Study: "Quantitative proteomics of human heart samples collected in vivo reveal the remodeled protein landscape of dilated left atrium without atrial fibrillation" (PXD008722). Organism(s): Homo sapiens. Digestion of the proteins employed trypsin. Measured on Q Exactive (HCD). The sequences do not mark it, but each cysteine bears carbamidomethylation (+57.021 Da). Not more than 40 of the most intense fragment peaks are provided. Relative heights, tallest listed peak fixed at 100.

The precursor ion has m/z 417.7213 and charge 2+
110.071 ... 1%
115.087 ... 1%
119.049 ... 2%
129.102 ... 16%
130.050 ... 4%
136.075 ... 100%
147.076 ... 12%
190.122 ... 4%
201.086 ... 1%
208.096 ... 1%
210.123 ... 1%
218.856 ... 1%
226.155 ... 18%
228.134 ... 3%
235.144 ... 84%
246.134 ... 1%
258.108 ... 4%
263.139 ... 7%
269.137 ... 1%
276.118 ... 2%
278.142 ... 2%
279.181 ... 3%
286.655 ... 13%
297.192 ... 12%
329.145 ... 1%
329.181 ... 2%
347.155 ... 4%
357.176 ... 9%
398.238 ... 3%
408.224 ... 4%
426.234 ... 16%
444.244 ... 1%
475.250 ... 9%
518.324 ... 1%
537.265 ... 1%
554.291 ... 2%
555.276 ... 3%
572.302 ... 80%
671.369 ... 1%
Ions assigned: 147.076: y_1 +Q, 276.118: y_2 +E, 347.155: y_3 +A, 475.250: y_4 +K, 572.302: y_5 +P, 286.655: y_5(2+), 671.369: y_6 +V, 263.139: b_2 +YV, 130.050: y_1-NH3, 258.108: y_2-H2O, 329.145: y_3-H2O, 554.291: y_5-H2O, 555.276: y_5-NH3, 278.142: y_5-NH3(2+), 235.144: a_2, 201.086: internal AE, 226.155: internal PK, 297.192: internal PKA, 329.181: internal KAE, 426.234: internal PKAE, 136.075: imm(Y)
Sequence: YVPKAEQ
Certainty: 0.99
Other possibilities: none found
PTMs: none
Share of listed intensity explained: 87%
Protein: Small muscular protein (SMPX, Q9UHP9)
Protein positions: 82-88
Observed mass: 833.428 Da